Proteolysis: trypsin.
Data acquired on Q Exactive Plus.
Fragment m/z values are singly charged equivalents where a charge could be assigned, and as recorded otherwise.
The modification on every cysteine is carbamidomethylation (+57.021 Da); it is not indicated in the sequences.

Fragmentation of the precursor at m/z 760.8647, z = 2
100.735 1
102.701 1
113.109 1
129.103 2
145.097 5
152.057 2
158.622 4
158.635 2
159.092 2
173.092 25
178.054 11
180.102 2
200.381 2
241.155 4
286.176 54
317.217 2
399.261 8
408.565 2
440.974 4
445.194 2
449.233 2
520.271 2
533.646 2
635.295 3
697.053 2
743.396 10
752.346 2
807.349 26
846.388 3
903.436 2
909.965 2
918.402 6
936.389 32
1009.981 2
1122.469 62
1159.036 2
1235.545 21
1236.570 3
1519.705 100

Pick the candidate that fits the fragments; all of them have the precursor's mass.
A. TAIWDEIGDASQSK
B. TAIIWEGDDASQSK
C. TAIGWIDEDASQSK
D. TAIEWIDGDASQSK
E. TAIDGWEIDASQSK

Result: B, TAIIWEGDDASQSK. How many b and y ions match? 6 for A, 10 for B, 6 for C, 7 for D and 6 for E.

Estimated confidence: very high, 99%
Peak labels:
y10	1122.469
b3	286.176
y9	936.389
y8	807.349
b2	173.092
y11	1235.545
b4	399.261
a2	145.097
y6	635.295
y5	520.271
y1-H2O	129.103
immonium W	159.092
prec-NH3^2	752.346
y4	449.233